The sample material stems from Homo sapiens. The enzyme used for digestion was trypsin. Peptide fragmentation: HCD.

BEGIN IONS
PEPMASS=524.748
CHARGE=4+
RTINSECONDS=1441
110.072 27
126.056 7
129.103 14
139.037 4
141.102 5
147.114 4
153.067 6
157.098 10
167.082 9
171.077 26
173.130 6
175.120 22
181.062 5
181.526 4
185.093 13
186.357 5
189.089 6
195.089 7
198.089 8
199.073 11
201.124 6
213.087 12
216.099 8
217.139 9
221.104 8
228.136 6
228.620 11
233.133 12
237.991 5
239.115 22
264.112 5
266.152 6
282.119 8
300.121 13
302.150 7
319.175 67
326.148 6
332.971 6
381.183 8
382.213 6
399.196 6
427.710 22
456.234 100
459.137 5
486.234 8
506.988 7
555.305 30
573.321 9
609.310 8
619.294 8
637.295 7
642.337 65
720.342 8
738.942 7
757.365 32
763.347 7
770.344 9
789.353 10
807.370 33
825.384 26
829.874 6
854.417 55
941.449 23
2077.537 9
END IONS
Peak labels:
ion	m/z
imm. H	110.072
SP-CO internal	157.098
SP-H2O internal	167.082
SL-CO internal	173.130
y1+	175.120
SP internal	185.093
a2+	189.089
HG internal	195.089
SQ-H2O internal	198.089
b2-H2O+	199.073
SL internal	201.124
PN(+0.98) internal	213.087
SQ internal	216.099
TH-H2O internal	221.104
y4++	228.620
TH internal	239.115
HGS-H2O internal	264.112
HGS internal	282.119
SPN(+0.98) internal	300.121
y3-NH3+	302.150
y3+	319.175
STH internal	326.148
y8++	427.710
y4+	456.234
y5+	555.305
b6-H2O+	637.295
y6+	642.337
y7+	757.365
b8-H2O+	825.384
y8+	854.417
y9+	941.449
Possible peptides:
- ESLSTHTSPSQSPN(+0.98)SVHGSR - highly likely
Formula: C84H134N28O35; Bonds covered: 8 of 19; From protein: Rabenosyn-5 (RBSN, Q9H1K0); Residues: 208-227; Organism: Homo sapiens; Precursor neutral mass: 2094.963 Da